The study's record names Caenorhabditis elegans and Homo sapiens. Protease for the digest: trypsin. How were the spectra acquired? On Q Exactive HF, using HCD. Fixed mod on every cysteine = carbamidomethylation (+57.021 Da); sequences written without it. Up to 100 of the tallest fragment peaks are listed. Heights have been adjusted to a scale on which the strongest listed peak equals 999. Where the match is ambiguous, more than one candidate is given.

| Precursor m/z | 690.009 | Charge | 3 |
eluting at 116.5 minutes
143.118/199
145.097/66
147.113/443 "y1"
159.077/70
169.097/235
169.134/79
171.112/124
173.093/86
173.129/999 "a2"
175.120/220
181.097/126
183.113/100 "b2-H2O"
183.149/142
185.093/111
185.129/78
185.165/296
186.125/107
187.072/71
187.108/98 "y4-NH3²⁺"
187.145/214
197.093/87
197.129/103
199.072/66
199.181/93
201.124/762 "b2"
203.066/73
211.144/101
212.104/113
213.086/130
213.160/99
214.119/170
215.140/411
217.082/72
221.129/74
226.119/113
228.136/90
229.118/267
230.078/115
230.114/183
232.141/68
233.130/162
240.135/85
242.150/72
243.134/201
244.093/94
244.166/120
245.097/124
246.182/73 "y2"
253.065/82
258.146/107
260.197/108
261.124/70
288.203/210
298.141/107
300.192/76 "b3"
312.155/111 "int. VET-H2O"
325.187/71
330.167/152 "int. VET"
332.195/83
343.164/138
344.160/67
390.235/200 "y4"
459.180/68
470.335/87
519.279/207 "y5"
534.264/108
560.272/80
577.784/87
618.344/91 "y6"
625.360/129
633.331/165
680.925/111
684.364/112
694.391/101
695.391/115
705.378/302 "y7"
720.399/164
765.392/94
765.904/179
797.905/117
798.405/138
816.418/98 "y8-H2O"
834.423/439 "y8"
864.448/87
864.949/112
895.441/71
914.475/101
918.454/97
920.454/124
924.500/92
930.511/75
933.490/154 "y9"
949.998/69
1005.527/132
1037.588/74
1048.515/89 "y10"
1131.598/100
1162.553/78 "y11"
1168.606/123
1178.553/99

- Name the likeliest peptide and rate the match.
    TVVETFTQNDVESVEGSVK (prob. 99%)

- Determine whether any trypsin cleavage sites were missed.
  No.